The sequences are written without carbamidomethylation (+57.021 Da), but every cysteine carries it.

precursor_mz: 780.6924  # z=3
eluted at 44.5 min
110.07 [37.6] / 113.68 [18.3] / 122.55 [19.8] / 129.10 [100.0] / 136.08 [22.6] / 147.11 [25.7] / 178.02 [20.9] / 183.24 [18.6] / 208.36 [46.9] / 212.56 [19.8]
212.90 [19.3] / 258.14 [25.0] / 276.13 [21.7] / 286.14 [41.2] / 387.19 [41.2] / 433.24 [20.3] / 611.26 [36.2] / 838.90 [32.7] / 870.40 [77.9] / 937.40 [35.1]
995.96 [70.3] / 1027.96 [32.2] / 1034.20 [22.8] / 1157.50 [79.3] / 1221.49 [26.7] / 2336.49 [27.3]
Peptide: DGLTDVYNKIHM(+15.99)GSCAENTAK, probability 0.90
Mods: oxidation on M12
Organism: Homo sapiens
Residues the ladder does not order: D1-L3, D5-V6, Y7-I10, H11-M12, G13-E17, N18-A20
Peak assignments: 110.07: imm. H; 129.10: y1-H2O; 136.08: imm. Y; 147.11: y1; 258.14: a3; 286.14: b3; 387.19: b4; 433.24: y4; 611.26: y11^2+; 870.40: y15^2+; 937.40: y9; 995.96: y18-CH4SO^2+; 1027.96: y18^2+; 1157.50: y11-CH4SO; 1221.49: y11

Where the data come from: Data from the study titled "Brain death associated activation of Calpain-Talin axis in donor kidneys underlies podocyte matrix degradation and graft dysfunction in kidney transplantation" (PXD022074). The sample analysed here came from Homo sapiens. Sample details: run type: fraction series; material: kidney cortex biopsy, pooled; fraction: gel slice 15. The proteins had been digested by trypsin. Acquisition was done on Q Exactive HF.